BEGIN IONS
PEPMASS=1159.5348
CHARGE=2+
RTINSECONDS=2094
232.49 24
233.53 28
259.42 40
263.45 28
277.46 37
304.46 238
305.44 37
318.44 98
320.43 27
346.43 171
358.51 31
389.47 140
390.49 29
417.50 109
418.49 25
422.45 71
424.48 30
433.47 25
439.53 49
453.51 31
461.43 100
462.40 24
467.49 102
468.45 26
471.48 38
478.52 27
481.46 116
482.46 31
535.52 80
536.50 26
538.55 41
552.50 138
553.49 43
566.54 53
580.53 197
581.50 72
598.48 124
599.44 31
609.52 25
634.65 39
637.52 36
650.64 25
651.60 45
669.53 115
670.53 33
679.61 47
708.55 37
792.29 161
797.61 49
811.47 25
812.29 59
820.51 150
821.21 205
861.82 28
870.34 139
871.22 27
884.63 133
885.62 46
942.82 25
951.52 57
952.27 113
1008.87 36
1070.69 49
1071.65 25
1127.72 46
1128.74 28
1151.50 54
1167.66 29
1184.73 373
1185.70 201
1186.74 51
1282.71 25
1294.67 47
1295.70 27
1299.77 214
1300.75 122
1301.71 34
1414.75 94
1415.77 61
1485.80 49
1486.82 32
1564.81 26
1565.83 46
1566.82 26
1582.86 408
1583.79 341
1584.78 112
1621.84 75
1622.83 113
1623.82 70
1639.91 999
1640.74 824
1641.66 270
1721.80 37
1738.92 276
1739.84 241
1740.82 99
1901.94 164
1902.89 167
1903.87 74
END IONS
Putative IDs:
#1 VGFIYVGPADDGGWSQAHDNGR: 0.99
Formula: C102H144N30O33; Error: +1.7 ppm; Explained intensity: 73%; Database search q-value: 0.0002; Precursor neutral mass: 2317.055 Da; Order not fixed by the main ion series: V1-F3, G21-R22
Interpreted peaks:
232.49  y(2) +GR
346.43  y(3) +N
461.43  y(4) +D
598.48  y(5) +H
669.53  y(6) +A
797.61  y(7) +Q
884.63  y(8) +S
1070.69  y(9) +W
1127.72  y(10) +G
1184.73  y(11) +G
1299.77  y(12) +D
650.64  y(12)(2+)
1414.75  y(13) +D
1485.80  y(14) +A
1582.86  y(15) +P
792.29  y(15)(2+)
1639.91  y(16) +G
820.51  y(16)(2+)
1738.92  y(17) +V
870.34  y(17)(2+)
1901.94  y(18) +Y
304.46  b(3) +VGF
417.50  b(4) +I
580.53  b(5) +Y
679.61  b(6) +V
1167.66  y(11)-NH3
1282.71  y(12)-NH3
1564.81  y(15)-H2O
1565.83  y(15)-NH3
1621.84  y(16)-H2O
1622.83  y(16)-NH3
389.47  a(4)
552.50  a(5)
651.60  a(6)
418.49  b(4) isotope
462.40  y(4) isotope
599.44  y(5) isotope
670.53  y(6) isotope
885.62  y(8) isotope
1071.65  y(9) isotope
1128.74  y(10) isotope
1185.70  y(11) isotope
1300.75  y(12) isotope
1415.77  y(13) isotope
1486.82  y(14) isotope
1566.82  y(15)-NH3 isotope
1583.79  y(15) isotope
1623.82  y(16)-NH3 isotope
1640.74  y(16) isotope
1739.84  y(17) isotope
1902.89  y(18) isotope

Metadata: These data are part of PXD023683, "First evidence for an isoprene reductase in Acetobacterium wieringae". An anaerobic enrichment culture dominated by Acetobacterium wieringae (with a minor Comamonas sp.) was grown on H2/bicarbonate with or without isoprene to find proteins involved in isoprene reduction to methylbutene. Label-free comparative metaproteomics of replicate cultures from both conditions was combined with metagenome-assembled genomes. Sample conditions: organism: enrichment culture (Acetobacterium wieringae and Comamonas sp.); material: cells; medium: H2/bicarbonate minimal medium; treatment: no isoprene; time: 10 days. enzyme=trypsin. Instrument used: Orbitrap Fusion Lumos. Fragmentation used: HCD. Fragment masses are of low resolution, good to about 0.5 m/z.